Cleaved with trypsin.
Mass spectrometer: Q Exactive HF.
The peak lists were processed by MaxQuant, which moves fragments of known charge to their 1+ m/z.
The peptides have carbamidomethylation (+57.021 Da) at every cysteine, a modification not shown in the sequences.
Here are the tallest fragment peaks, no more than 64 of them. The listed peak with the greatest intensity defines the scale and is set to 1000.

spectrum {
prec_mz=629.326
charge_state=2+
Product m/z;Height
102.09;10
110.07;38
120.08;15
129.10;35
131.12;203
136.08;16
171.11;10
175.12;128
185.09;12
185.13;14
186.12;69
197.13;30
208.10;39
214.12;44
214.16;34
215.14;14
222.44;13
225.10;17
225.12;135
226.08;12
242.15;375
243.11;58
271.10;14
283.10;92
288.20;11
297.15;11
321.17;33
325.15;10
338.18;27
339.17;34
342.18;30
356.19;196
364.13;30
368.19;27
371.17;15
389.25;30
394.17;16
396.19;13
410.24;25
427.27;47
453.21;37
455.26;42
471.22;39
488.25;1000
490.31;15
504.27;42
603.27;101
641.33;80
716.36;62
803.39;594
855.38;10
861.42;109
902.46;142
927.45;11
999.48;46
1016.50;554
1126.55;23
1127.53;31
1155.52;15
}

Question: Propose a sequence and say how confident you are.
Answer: LQNVSLDPSER
Posterior probability: 0.99
Alternative assignments: none

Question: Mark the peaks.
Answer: {"y_4": 488.25, "y_7": 803.39, "y_9": 1016.50, "b_2": 242.15, "b_3": 356.19, "y_8": 902.46, "b_2-NH3": 225.12, "y_1": 175.12, "y_5": 603.27, "int NV-CO": 186.12, "y_6": 716.36, "int QN": 243.11, "a_4": 427.27, "y_9-NH3": 999.48, "int NV": 214.12, "b_4": 455.26, "y_4-NH3": 471.22, "a_2": 214.16, "b_3-NH3": 339.17, "y_10-NH3": 1127.53, "int QNV": 342.18, "b_3-H2O": 338.18, "y_10-H2O": 1126.55, "int PS": 185.09}

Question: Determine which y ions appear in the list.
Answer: y1, y4, y5, y6, y7, y8 and y9.

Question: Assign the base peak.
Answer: What appears at m/z 488.25 is y_4, namely the last 4 residues (PSER), charge 1+.

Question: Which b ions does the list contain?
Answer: b2, b3 and b4.